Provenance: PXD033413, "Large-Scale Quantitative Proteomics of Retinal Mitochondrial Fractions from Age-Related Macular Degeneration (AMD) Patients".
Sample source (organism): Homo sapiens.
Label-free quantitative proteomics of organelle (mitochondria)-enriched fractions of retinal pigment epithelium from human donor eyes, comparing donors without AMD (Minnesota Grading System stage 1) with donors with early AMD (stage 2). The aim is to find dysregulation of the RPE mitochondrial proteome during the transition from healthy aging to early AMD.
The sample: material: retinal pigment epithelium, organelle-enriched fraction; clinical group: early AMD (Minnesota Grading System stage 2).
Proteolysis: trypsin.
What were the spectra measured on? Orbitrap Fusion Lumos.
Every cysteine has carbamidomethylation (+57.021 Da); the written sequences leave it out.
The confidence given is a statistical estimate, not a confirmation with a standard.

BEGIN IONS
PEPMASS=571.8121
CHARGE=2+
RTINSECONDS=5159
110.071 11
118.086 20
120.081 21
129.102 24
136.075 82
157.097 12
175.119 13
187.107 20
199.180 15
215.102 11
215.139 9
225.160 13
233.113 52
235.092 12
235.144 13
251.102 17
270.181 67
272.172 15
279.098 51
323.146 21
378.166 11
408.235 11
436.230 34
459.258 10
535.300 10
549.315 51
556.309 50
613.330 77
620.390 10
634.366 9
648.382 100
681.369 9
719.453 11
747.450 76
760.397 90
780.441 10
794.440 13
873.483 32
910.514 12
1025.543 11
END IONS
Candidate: GAHGIIVVYDV
Conf.: very high
Also possible: n/a
Theoretical neutral mass: 1141.6132 Da; Matched intensity: 52%; Bond coverage: 7 of 10; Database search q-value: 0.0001; Observed mass: 1141.610 Da; Cleavage: one end was not made by the enzyme
Identified fragments: 110.07 [H immonium] | 118.09 [y1] | 136.08 [Y immonium] | 215.10 [y2-H2O] | 233.11 [y2] | 251.10 [int(YD-CO)] | 279.10 [int(YD)] | 323.15 [b4] | 378.17 [y3-H2O] | 408.24 [a5] | 436.23 [b5] | 549.32 [b6] | 620.39 [a7] | 648.38 [b7] | 719.45 [a8] | 747.45 [b8] | 910.51 [b9] | 1025.54 [b10]